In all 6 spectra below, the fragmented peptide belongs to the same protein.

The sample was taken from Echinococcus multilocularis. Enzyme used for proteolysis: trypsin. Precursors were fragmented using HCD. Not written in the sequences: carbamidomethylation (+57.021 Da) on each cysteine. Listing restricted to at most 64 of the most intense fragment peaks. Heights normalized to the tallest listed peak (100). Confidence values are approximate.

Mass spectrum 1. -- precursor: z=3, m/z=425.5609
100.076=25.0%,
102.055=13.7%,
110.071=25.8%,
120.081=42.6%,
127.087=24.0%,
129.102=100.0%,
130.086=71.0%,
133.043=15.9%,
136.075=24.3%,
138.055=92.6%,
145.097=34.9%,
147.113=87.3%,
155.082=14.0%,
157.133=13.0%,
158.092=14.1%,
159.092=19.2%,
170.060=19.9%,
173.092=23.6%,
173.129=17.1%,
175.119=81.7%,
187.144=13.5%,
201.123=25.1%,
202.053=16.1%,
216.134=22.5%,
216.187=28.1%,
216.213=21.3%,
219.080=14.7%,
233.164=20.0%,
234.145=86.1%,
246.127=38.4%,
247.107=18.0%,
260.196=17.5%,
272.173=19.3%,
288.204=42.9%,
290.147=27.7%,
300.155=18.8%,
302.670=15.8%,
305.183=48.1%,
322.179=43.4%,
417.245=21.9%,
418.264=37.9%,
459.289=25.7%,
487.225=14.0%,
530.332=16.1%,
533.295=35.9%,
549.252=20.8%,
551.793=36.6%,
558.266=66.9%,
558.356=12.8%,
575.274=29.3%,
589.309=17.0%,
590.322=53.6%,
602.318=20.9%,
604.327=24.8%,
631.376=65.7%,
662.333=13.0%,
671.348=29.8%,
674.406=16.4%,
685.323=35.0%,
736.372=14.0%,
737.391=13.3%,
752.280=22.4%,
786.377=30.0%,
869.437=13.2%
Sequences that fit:
- ATGRGDIADLASK (prob. 0.99)
Peaks accounted for: y1-H2O at 129.10, y1-NH3 at 130.09, a2 at 145.10, y1 at 147.11, b2-H2O at 155.08, b2 at 173.09, y4-NH3^2 at 201.12, y2-H2O at 216.13, y2 at 234.15, internal-DIA at 300.16, y6^2 at 302.67, y3 at 305.18, y4 at 418.26, y5 at 533.30, y11^2 at 551.79, b6 at 558.27, y12^2 at 602.32, y6 at 604.33, b7 at 671.35

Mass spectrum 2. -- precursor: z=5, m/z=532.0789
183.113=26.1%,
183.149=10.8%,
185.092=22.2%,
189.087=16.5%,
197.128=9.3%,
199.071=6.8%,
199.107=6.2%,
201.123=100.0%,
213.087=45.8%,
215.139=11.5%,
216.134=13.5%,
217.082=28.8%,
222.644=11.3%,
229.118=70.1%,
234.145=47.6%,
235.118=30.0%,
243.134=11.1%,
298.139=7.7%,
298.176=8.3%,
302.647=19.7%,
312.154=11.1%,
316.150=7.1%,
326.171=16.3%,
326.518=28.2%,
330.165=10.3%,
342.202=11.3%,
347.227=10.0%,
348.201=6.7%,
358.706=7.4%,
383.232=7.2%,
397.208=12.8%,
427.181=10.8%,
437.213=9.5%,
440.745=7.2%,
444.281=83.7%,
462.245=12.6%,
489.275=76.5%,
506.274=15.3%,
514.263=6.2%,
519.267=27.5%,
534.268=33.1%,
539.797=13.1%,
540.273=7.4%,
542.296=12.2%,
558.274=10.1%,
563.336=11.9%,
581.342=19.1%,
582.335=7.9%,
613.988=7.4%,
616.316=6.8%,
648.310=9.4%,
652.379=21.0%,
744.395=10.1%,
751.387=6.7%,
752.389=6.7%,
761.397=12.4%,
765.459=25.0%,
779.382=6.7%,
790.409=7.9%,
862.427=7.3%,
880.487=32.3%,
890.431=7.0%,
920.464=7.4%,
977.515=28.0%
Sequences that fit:
- IDLSELEPHLNGPYTPDLAHPISK (prob. 0.99)
Peaks accounted for: internal-PD-CO at 185.09, internal-SE-CO at 189.09, internal-SE-H2O at 199.07, internal-TP at 199.11, a2 at 201.12, internal-PD at 213.09, internal-EL-CO at 215.14, y2-H2O at 216.13, internal-SE at 217.08, y4^2 at 222.64, b2 at 229.12, y2 at 234.15, internal-PH at 235.12, internal-EL at 243.13, internal-DLS-H2O at 298.14, internal-PIS at 298.18, internal-LSE-H2O at 312.15, internal-DLS at 316.15, internal-PDL at 326.17, y9^3 at 326.52, internal-LSE at 330.17, b3 at 342.20, y3 at 347.23, internal-PHL at 348.20, y7^2 at 383.23, internal-PDLA at 397.21, internal-DLAH at 437.21, y8^2 at 440.75, y4 at 444.28, internal-PHLN at 462.25, y9^2 at 489.28, internal-PHLNG at 519.27, internal-PDLAH at 534.27, y10^2 at 539.80, b5 at 558.27, y5-H2O at 563.34, y5 at 581.34, internal-PHLNGP at 616.32, y6 at 652.38, y7 at 765.46, y8 at 880.49, y17-NH3^2 at 920.46

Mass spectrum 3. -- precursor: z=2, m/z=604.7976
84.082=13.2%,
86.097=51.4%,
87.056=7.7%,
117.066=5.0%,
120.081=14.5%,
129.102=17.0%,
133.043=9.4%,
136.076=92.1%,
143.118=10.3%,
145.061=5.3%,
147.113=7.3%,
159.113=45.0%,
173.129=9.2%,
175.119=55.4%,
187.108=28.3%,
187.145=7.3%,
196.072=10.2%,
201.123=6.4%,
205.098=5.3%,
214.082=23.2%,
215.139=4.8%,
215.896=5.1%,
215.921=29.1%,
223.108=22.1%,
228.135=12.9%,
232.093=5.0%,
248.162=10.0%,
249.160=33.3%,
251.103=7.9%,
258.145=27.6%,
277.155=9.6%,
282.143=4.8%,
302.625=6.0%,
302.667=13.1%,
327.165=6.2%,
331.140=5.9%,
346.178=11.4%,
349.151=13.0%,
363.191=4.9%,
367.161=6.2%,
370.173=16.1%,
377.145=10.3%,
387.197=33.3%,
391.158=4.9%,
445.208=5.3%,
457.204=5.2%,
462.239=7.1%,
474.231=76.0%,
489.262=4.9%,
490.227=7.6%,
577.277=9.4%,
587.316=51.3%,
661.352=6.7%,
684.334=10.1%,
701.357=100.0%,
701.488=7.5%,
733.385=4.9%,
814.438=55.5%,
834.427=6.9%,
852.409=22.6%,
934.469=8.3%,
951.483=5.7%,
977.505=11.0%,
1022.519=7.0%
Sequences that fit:
- GSSYLNLSPDR (prob. 0.99)
Peaks accounted for: immonium L/I at 86.10, immonium N at 87.06, a2 at 117.07, immonium Y at 136.08, b2 at 145.06, internal-LS-CO at 173.13, y1 at 175.12, internal-LS at 201.12, b3-H2O at 214.08, internal-SY-CO at 223.11, internal-LN at 228.14, b3 at 232.09, internal-YL-CO at 249.16, internal-SY at 251.10, internal-YL at 277.16, y3-NH3 at 370.17, b4-H2O at 377.15, y3 at 387.20, y4-NH3 at 457.20, y4 at 474.23, y8^2 at 489.26, b5-H2O at 490.23, y5 at 587.32, y6-NH3 at 684.33, y6 at 701.36, y7 at 814.44, y8 at 977.51

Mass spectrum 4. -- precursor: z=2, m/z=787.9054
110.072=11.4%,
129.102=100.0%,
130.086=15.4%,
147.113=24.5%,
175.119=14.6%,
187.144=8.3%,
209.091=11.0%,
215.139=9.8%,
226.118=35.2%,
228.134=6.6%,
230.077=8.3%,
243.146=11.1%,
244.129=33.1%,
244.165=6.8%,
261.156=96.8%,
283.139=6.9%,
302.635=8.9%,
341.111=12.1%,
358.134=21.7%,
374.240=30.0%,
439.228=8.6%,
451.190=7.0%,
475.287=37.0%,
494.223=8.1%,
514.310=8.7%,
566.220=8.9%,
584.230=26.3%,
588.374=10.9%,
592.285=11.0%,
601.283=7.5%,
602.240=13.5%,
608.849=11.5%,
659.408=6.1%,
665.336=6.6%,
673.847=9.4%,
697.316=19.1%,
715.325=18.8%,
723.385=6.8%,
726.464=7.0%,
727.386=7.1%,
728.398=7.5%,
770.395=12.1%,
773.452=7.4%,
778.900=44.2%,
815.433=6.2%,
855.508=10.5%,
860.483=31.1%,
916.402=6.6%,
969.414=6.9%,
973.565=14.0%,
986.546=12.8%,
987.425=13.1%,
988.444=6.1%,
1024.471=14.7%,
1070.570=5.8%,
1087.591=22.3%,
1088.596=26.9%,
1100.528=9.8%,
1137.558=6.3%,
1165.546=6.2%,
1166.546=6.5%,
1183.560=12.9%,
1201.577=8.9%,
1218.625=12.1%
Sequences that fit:
- EGGDKDISNALTINK (prob. 0.99)
Peaks accounted for: y1-H2O at 129.10, y1-NH3 at 130.09, y1 at 147.11, internal-LT-CO at 187.14, internal-LT at 215.14, internal-IN at 228.13, internal-GGD at 230.08, y2-H2O at 243.15, y2-NH3 at 244.13, y2 at 261.16, b4-H2O at 341.11, y3 at 374.24, y4 at 475.29, b10^2 at 494.22, b6-H2O at 584.23, y5 at 588.37, b12-H2O^2 at 592.29, b12^2 at 601.28, b6 at 602.24, y11^2 at 608.85, y6 at 659.41, b7-H2O at 697.32, b7 at 715.33, y14^2 at 723.39, y7 at 773.45, precursor-H2O^2 at 778.90, y8 at 860.48, b9 at 916.40, y9 at 973.57, y10 at 1088.60, b11 at 1100.53, b12-H2O at 1183.56, b12 at 1201.58

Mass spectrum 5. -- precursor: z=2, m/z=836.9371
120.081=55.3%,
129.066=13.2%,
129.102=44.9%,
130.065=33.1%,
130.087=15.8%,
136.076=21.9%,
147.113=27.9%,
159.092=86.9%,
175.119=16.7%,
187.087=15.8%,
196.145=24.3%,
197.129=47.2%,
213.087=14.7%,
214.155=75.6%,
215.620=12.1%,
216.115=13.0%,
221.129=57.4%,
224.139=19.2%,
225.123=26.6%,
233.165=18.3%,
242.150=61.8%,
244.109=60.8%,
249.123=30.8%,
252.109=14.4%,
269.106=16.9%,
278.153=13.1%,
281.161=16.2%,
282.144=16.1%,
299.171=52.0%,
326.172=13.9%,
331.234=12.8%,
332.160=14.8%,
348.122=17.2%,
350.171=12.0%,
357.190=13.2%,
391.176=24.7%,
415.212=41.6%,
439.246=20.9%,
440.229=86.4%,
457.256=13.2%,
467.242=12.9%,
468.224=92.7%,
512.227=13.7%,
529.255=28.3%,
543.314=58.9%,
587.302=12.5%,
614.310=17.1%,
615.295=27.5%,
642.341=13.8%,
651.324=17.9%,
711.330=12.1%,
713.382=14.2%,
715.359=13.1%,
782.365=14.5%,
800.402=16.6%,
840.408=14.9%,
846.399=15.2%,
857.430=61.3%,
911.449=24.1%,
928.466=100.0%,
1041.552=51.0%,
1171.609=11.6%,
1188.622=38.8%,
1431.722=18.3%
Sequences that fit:
- QLGWFIAGSALNHMK (prob. 0.99)
Peaks accounted for: immonium F at 120.08, internal-AG at 129.07, y1-H2O at 129.10, y1-NH3 at 130.09, y1 at 147.11, immonium W at 159.09, a2 at 214.16, internal-GW-CO at 216.12, b2-H2O at 224.14, b2-NH3 at 225.12, b2 at 242.15, internal-GW at 244.11, internal-NH at 252.11, internal-HM at 269.11, y2 at 278.15, b3-H2O at 281.16, b3-NH3 at 282.14, b3 at 299.17, internal-LGW at 357.19, internal-GWF at 391.18, y3 at 415.21, b4-H2O at 467.24, b4-NH3 at 468.22, y4-NH3 at 512.23, y4 at 529.26, b5-H2O at 614.31, b5-NH3 at 615.30, y5 at 642.34, y6 at 713.38, y7 at 800.40, y8-NH3 at 840.41, y8 at 857.43, y9-NH3 at 911.45, y9 at 928.47, y10 at 1041.55, y11 at 1188.62, y13 at 1431.72

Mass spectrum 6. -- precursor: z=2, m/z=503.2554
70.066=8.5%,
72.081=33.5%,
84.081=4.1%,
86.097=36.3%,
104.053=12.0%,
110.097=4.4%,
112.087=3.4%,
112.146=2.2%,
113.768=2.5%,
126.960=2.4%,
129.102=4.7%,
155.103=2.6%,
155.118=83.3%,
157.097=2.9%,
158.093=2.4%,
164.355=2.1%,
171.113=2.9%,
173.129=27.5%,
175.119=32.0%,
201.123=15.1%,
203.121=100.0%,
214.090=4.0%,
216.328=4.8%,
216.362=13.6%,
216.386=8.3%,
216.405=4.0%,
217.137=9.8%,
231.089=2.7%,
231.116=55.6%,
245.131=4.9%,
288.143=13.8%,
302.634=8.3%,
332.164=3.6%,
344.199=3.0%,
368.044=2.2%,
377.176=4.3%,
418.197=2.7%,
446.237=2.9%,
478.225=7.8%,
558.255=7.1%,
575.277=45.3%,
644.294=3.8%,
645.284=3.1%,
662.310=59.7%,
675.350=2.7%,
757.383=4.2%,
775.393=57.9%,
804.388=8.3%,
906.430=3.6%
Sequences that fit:
- VMISPTSDR (prob. 0.99)
Peaks accounted for: immonium P at 70.07, immonium V at 72.08, immonium L/I at 86.10, immonium M at 104.05, immonium R-NH3 at 112.09, y1-NH3 at 158.09, internal-IS-CO at 173.13, y1 at 175.12, internal-IS at 201.12, a2 at 203.12, internal-MI-CO at 217.14, b2 at 231.12, internal-MI at 245.13, y5^2 at 288.14, internal-MIS at 332.16, b3 at 344.20, y3 at 377.18, y4 at 478.23, y5-NH3 at 558.26, y5 at 575.28, y6-H2O at 644.29, y6-NH3 at 645.28, y6 at 662.31, y7-H2O at 757.38, y7 at 775.39, y8 at 906.43

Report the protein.
Aconitate hydratase, mitochondrial (EmuJ_000158800, A0A087VZY6).

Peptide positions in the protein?
GSSYLNLSPDR (81-91), EGGDKDISNALTINK (130-144), ATGRGDIADLASK (305-317), IDLSELEPHLNGPYTPDLAHPISK (337-360), VMISPTSDR (554-562), QLGWFIAGSALNHMK (760-774).

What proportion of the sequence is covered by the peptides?
The peptides include 87 of the 781 residues of the protein (11%).